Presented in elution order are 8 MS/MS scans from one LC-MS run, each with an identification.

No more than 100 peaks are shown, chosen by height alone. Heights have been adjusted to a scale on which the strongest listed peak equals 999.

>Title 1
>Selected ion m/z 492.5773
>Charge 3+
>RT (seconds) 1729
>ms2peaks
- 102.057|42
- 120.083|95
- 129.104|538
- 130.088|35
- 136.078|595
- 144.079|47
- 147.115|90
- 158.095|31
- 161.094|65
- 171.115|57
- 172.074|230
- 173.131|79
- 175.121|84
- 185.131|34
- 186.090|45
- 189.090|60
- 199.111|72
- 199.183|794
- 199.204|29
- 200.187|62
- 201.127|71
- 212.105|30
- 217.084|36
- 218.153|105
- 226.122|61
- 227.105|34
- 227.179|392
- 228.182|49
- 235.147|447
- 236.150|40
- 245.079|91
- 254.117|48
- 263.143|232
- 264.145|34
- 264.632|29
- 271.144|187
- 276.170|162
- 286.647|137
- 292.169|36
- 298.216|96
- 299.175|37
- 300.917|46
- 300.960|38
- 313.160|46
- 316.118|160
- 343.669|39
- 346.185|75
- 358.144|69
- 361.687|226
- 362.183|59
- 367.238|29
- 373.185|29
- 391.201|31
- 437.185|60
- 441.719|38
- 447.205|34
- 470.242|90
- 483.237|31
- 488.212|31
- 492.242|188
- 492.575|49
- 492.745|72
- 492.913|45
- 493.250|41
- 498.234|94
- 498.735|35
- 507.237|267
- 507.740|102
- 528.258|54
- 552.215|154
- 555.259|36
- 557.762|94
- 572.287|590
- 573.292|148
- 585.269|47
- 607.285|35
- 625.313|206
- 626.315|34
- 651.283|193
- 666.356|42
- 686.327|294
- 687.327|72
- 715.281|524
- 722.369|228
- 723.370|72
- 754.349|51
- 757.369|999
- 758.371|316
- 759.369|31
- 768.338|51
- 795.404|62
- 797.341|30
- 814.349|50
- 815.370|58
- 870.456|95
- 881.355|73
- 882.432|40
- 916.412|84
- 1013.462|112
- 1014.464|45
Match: YKDEAFPPHDTR
How sure: 0.99
Backbone bonds with an ion: 8 of 11 | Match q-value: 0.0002 | Observed mass: 1474.710 Da | Residues whose order the peaks leave open: Y1-K2, D3-A5
Peak identities: [(136.08, "immonium Y"), (722.37, "y6"), (361.69, "y6^2"), (625.31, "y5"), (276.17, "y2"), (120.08, "immonium F"), (175.12, "y1"), (723.37, "y6 13C"), (528.26, "y4"), (754.35, "b6"), (492.58, "p^3"), (313.16, "y5^2"), (492.91, "p^3 13C"), (102.06, "immonium E"), (493.25, "p^3 13C2"), (292.17, "b2"), (607.29, "b5"), (626.32, "y5 13C"), (391.20, "y3"), (158.10, "y1-17"), (264.63, "y4^2"), (373.19, "y3-18")]
Probably mixed in: IIANPEGNR (2+), giving b2 227.18, b3 298.22, y3 346.19, y5 572.29, y6 686.33, y7 757.37, y8 870.46

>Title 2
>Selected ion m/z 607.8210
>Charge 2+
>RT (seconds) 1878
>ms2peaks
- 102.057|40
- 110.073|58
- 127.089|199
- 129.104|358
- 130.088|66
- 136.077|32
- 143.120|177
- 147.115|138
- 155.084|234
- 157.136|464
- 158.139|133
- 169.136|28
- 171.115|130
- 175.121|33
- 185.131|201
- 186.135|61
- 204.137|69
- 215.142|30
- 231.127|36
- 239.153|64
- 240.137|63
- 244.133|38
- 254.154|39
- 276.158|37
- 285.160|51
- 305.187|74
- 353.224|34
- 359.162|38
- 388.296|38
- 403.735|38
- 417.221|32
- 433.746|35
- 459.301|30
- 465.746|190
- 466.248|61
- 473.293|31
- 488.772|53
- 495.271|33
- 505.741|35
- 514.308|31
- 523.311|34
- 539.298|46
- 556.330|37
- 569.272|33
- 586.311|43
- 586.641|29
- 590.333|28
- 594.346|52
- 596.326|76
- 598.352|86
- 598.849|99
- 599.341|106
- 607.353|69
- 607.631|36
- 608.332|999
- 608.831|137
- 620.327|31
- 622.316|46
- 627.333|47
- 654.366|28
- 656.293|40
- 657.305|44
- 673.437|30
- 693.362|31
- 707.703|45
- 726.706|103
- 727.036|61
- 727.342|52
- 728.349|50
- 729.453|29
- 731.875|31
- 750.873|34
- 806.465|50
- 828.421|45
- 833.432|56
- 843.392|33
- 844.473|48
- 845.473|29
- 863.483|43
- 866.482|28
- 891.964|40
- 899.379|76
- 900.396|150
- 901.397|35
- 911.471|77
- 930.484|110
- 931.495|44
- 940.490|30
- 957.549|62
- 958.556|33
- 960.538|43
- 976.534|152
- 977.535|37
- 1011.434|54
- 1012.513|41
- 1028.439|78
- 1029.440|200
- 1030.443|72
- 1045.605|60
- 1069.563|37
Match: AVNPPNVM[Oxidation]GATK
How sure: 0.90
Backbone bonds with an ion: 4 of 11 | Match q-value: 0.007 | Observed mass: 1213.627 Da | Residues whose order the peaks leave open: A1-V2, P5-T11
Peak identities: [(129.10, "y1-18"), (465.75, "y9^2"), (143.12, "a2"), (147.12, "y1"), (171.12, "b2"), (930.48, "y9"), (130.09, "y1-17"), (466.25, "y9^2 13C"), (833.43, "y8"), (285.16, "b3"), (931.50, "y9 13C"), (433.75, "y9-64^2"), (417.22, "y8^2"), (866.48, "y9-64")]

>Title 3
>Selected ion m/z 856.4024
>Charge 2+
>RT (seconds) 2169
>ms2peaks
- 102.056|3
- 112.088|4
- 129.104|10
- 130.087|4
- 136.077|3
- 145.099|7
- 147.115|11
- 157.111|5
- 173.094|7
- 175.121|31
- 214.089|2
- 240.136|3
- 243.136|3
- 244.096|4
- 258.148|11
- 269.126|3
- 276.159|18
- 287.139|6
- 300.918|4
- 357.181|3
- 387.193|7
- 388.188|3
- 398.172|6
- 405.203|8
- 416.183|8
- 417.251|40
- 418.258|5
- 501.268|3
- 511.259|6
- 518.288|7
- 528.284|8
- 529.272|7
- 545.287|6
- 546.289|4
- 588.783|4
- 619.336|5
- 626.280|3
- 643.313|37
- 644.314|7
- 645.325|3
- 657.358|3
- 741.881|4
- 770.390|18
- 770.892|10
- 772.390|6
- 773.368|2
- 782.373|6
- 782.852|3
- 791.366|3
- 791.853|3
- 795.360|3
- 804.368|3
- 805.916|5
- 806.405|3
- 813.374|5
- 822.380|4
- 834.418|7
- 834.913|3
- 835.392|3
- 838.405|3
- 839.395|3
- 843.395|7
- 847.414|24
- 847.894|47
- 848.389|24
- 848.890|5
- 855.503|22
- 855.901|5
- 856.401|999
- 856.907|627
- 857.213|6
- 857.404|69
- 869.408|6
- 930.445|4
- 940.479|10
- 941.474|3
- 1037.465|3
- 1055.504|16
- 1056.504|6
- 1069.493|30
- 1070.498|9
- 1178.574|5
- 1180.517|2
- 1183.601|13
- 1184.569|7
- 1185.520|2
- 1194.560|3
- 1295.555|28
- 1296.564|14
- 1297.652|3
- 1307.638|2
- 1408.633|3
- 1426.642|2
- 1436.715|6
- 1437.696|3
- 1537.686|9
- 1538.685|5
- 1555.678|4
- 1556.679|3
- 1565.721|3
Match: RELEDAESSYDLER
How sure: 0.99
Backbone bonds with an ion: 10 of 13 | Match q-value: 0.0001 | Observed mass: 1710.790 Da | Residues whose order the peaks leave open: L3-E4, A6-E7, S9-Y10
Peak identities: [(856.40, "p^2"), (856.91, "p^2 13C"), (857.40, "p^2 13C2"), (847.89, "p-17^2"), (417.25, "y3"), (643.31, "b5"), (175.12, "y1"), (1069.49, "y9"), (1295.56, "b11"), (848.39, "p-17^2 13C"), (1296.56, "b11 13C"), (1070.50, "y9 13C"), (1537.69, "b13"), (528.28, "b4"), (843.40, "b7"), (644.31, "b5 13C"), (782.37, "y6"), (287.14, "y2-17"), (511.26, "b4-17"), (869.41, "y7"), (848.89, "p-17^2 13C2"), (418.26, "y3 13C"), (1538.69, "b13 13C"), (157.11, "y1-18"), (1555.68, "y13"), (112.09, "immonium R-17"), (243.14, "int(EL)"), (269.13, "b2-17"), (626.28, "b5-17"), (136.08, "immonium Y"), (1556.68, "y13 13C"), (1408.63, "b12"), (102.06, "immonium E"), (1426.64, "y12"), (1180.52, "b10")]
Probably mixed in: TAGGELKDGTYTLEEK (2+), giving y1 147.12, b2 173.09, y2 276.16, y3 405.20, b5 416.18, y4 518.29, b6 529.27, y5 619.34, b8 772.39, y8 940.48, y9 1055.50, y10 1183.60, b14 1436.72

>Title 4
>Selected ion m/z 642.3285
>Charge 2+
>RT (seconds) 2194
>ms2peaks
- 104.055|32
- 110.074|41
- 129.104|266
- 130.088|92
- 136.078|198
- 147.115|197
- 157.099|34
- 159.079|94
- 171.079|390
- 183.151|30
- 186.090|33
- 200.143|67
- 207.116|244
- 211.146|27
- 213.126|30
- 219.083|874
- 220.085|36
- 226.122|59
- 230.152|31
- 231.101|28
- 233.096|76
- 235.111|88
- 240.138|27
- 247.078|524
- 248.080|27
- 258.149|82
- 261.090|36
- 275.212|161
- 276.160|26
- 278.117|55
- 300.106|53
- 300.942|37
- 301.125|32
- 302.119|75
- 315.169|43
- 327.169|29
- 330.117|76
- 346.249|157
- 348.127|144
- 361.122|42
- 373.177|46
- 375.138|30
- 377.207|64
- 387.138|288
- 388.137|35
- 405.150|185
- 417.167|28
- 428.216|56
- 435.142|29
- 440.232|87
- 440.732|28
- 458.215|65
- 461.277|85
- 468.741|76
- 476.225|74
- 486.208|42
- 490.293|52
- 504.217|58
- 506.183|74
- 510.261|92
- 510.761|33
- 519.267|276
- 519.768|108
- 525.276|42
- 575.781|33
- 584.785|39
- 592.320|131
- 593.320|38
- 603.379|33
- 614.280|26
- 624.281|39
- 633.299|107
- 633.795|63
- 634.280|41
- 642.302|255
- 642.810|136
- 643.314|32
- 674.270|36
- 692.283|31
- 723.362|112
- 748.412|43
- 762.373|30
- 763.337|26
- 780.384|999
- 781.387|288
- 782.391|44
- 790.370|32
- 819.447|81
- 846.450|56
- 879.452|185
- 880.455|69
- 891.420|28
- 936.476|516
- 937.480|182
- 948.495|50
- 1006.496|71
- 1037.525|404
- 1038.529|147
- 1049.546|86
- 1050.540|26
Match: SFTEAMNIDKK
How sure: 0.90
Backbone bonds with an ion: 6 of 10 | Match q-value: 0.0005 | Observed mass: 1282.642 Da | Residues whose order the peaks leave open: S1-F2, M6-D9
Peak identities: [(129.10, "y1-18"), (207.12, "a2"), (147.12, "y1"), (275.21, "y2"), (130.09, "y1-17"), (235.11, "b2"), (1049.55, "y9"), (819.45, "y7"), (948.50, "y8"), (748.41, "y6"), (525.28, "y9^2"), (104.06, "immonium M")]
Probably mixed in: YNC[Carbamidomethyl]NEILTEK (2+), giving y2 276.16, b2 278.12, y3 377.21, y4 490.29, y5 603.38, y8 1006.50

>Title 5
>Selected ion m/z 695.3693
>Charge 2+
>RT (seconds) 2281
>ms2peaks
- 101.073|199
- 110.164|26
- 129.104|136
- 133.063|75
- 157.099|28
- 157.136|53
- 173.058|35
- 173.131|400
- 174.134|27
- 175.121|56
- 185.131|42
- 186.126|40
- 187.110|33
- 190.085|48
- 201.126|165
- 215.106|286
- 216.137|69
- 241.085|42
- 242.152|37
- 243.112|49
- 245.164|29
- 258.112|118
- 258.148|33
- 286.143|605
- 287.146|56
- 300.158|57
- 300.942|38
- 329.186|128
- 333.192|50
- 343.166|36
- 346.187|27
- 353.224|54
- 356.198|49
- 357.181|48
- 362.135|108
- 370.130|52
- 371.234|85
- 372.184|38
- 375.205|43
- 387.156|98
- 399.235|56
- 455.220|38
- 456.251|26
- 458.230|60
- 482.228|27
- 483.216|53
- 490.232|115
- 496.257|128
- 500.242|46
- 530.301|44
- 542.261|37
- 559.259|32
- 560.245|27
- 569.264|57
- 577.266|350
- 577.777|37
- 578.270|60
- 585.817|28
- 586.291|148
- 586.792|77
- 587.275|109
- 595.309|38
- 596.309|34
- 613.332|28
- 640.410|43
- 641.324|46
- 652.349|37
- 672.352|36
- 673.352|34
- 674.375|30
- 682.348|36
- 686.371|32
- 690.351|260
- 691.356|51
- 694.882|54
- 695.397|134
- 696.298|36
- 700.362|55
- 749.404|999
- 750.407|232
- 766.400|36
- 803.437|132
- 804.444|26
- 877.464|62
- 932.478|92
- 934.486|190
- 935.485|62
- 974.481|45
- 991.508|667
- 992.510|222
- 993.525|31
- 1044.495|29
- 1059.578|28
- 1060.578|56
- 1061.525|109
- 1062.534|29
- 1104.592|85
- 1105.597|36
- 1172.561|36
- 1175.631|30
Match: VDALGGQPGVYSAR
How sure: 0.99
Backbone bonds with an ion: 10 of 13 | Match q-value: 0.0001 | Observed mass: 1388.724 Da | Residues whose order the peaks leave open: V1-D2, G9-V10, S12-A13
Peak identities: [(749.40, "y7"), (991.51, "y10"), (286.14, "b3"), (215.11, "b2"), (750.41, "y7 13C"), (992.51, "y10 13C"), (101.07, "immonium Q"), (934.49, "y9"), (129.10, "int(GV-28)"), (496.26, "y4"), (1104.59, "y11"), (877.46, "y8"), (935.49, "y9 13C"), (300.16, "int(DAL)"), (175.12, "y1"), (287.15, "b3 13C"), (157.14, "int(AL-28)"), (333.19, "y3"), (243.11, "int(GGQ)"), (356.20, "int(LGGQ)"), (357.18, "int(DALG)"), (974.48, "y10-17"), (375.21, "y7^2"), (185.13, "int(AL)"), (242.15, "int(ALG)"), (652.35, "y6"), (1105.60, "y11 13C"), (187.11, "a2"), (258.15, "a3"), (1175.63, "y12"), (157.10, "int(GV)"), (456.25, "b5")]

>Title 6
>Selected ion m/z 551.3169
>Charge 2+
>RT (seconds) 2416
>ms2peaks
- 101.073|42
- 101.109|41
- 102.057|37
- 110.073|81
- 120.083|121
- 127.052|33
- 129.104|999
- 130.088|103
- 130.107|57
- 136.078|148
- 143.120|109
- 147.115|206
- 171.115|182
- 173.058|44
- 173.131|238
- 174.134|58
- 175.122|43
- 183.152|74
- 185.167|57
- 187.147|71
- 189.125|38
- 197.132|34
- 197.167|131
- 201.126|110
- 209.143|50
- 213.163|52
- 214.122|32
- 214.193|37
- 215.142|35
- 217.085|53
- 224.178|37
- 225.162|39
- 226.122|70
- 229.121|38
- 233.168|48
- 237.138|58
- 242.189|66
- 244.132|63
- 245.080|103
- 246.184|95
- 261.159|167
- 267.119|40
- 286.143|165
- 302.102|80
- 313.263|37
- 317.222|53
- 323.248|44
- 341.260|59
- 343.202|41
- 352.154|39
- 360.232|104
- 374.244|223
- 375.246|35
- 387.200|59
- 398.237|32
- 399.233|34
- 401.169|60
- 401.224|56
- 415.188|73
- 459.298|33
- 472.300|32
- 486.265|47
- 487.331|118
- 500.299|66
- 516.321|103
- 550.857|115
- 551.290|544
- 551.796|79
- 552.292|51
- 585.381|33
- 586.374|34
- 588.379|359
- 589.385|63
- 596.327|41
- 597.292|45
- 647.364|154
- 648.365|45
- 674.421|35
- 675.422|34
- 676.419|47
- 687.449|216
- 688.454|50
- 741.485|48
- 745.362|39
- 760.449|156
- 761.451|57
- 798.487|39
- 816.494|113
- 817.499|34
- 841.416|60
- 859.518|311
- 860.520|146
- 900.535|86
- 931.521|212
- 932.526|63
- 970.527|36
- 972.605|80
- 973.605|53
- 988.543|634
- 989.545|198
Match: IGDEVTIGAVK
How sure: 0.99
Backbone bonds with an ion: 10 of 10 | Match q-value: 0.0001 | Observed mass: 1100.619 Da | Residues whose order the peaks leave open: none
Peak identities: [(129.10, "y1-18"), (988.54, "y10"), (588.38, "y6"), (374.24, "y4"), (687.45, "y7"), (931.52, "y9"), (147.12, "y1"), (989.55, "y10 13C"), (171.12, "b2"), (286.14, "b3"), (487.33, "y5"), (816.49, "y8"), (143.12, "a2"), (130.09, "y1-17"), (246.18, "y2"), (302.10, "int(GDE)"), (415.19, "b4"), (589.39, "y6 13C"), (932.53, "y9 13C"), (401.17, "int(GDEV)"), (130.11, "y1-18 13C"), (317.22, "y3"), (688.45, "y7 13C"), (486.27, "y10-17^2"), (597.29, "b6-18"), (101.11, "immonium K"), (343.20, "int(TIGA)"), (798.49, "y8-18"), (102.06, "immonium E"), (970.53, "y10-18"), (375.25, "y4 13C"), (817.50, "y8 13C")]

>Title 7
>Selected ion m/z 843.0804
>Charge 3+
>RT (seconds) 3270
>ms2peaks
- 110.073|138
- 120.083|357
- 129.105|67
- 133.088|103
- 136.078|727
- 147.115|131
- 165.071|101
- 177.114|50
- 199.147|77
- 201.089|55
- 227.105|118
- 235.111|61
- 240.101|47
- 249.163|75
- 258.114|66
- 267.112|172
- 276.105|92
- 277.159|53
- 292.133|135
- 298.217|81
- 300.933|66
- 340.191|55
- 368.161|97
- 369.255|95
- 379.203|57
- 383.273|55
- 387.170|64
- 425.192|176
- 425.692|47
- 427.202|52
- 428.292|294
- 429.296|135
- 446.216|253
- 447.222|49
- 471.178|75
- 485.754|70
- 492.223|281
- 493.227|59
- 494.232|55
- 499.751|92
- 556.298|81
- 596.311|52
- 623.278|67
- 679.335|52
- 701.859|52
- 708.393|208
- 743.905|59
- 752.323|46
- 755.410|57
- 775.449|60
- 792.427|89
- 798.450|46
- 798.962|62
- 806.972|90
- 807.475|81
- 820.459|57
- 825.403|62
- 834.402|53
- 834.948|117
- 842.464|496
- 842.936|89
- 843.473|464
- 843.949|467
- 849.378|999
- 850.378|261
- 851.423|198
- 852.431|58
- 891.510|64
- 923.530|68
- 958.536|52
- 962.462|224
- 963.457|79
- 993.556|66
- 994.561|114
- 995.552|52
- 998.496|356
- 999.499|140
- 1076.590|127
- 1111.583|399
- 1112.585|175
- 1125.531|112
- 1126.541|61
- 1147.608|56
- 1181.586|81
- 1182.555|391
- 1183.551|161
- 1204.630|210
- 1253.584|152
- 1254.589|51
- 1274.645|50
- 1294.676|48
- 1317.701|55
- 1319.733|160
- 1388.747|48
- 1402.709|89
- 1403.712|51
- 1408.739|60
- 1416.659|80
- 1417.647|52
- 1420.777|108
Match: FLHPNGNAFIYAGYLPEEDTMK
How sure: 0.99
Backbone bonds with an ion: 12 of 21 | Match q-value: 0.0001 | Observed mass: 2526.219 Da | Residues whose order the peaks leave open: F1-A8, E18-D19, T20-M21
Peak identities: [(849.38, "y7"), (136.08, "immonium Y"), (1111.58, "b10"), (1182.56, "y10"), (120.08, "immonium F"), (998.50, "b9"), (850.38, "y7 13C"), (962.46, "y8"), (851.42, "b8"), (425.19, "y7^2"), (1112.59, "b10 13C"), (1183.55, "y10 13C"), (1253.58, "y11"), (999.50, "b9 13C"), (110.07, "immonium H"), (292.13, "int(YAG)"), (147.12, "y1"), (227.11, "int(PE)"), (1125.53, "y9"), (499.75, "b9^2"), (1402.71, "b13"), (556.30, "b10^2"), (1181.59, "y21-18^2"), (1416.66, "y12"), (963.46, "y8 13C"), (249.16, "int(IY-28)"), (471.18, "int(PEED)"), (623.28, "y5"), (129.11, "y1-18"), (235.11, "int(YA)"), (1126.54, "y9 13C"), (852.43, "b8 13C"), (379.20, "y3"), (340.19, "int(LPE)"), (834.40, "b8-17"), (277.16, "int(IY)"), (701.86, "b13^2"), (1254.59, "y11 13C"), (1403.71, "b13 13C"), (1274.65, "b11"), (425.69, "y7^2 13C"), (752.32, "y6")]

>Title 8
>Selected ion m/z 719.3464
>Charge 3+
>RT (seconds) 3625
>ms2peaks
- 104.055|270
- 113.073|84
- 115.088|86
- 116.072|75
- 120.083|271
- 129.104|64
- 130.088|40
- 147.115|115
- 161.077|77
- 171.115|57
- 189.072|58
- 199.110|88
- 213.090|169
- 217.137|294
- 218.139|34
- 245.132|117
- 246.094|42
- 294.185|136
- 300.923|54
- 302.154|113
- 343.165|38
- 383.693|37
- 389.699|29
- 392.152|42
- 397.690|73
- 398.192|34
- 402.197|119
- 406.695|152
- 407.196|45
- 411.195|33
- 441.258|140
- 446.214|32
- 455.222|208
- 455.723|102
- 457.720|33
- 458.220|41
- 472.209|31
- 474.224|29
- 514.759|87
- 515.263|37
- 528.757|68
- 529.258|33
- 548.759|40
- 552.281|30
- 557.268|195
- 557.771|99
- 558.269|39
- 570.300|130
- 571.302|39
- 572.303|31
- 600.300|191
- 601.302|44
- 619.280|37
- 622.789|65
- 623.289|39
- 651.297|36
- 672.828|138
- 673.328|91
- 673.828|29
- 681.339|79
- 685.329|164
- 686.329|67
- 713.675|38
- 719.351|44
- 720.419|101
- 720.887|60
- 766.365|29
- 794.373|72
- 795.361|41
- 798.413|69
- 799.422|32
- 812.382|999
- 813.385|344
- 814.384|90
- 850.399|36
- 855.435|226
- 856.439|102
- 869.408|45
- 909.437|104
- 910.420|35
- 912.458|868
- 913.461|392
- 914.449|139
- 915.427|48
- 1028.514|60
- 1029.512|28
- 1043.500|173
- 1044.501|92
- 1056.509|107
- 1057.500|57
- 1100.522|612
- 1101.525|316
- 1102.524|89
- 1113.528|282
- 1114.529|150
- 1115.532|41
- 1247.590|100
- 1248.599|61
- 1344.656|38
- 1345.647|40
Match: MNRPTPDPFGMGGLDEFFK
How sure: 0.99
Backbone bonds with an ion: 15 of 18 | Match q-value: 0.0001 | Observed mass: 2155.017 Da | Residues whose order the peaks leave open: M1-N2, P4-T5, P6-D7
Peak identities: [(812.38, "b7"), (912.46, "y8"), (1100.52, "y10"), (913.46, "y8 13C"), (813.39, "b7 13C"), (1101.53, "y10 13C"), (217.14, "int(PF-28)"), (1113.53, "b10"), (120.08, "immonium F"), (104.06, "immonium M"), (855.44, "y7"), (455.22, "b8^2"), (557.27, "b10^2"), (600.30, "b5"), (1043.50, "y9"), (213.09, "int(PD)"), (685.33, "y5"), (406.70, "b7^2"), (1114.53, "b10 13C"), (441.26, "y3"), (672.83, "y12^2"), (294.19, "y2"), (570.30, "y4"), (402.20, "b3"), (245.13, "int(PF)"), (147.12, "y1"), (302.15, "int(PFG)"), (1056.51, "b9"), (909.44, "b8"), (856.44, "y7 13C"), (455.72, "b8^2 13C"), (1247.59, "y11"), (557.77, "b10^2 13C"), (1044.50, "y9 13C"), (673.33, "y12^2 13C"), (814.38, "b7 13C2"), (1102.52, "y10 13C2"), (199.11, "int(PT)"), (161.08, "int(GM-28)"), (397.69, "b7-18^2"), (794.37, "b7-18"), (798.41, "y6"), (528.76, "b9^2"), (686.33, "y5 13C"), (622.79, "b11^2"), (129.10, "y1-18"), (1248.60, "y11 13C"), (1028.51, "a9"), (189.07, "int(GM)"), (171.12, "int(GL)"), (869.41, "y16-17^2"), (407.20, "b7^2 13C"), (601.30, "b5 13C"), (392.15, "int(DEF)"), (246.09, "b2"), (1115.53, "b10 13C2"), (795.36, "b7-17"), (548.76, "b10-17^2"), (130.09, "y1-17"), (623.29, "b11^2 13C"), (558.27, "b10^2 13C2"), (571.30, "y4 13C"), (713.68, "p-17^3"), (1344.66, "y12"), (343.17, "y5^2"), (651.30, "b12^2"), (218.14, "int(PF-28) 13C"), (398.19, "b7-18^2 13C"), (411.20, "int(PTPD)"), (529.26, "b9^2 13C"), (446.21, "b8-18^2"), (799.42, "y6 13C"), (572.30, "a5"), (673.83, "y12^2 13C2"), (1029.51, "a9 13C")]

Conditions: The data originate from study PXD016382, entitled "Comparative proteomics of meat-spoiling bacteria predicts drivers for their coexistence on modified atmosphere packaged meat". Experimental condition: material: bacterial cells; medium: meat simulation medium; time: exponential growth phase. enzyme=trypsin. These are HCD spectra acquired on Q Exactive HF-X.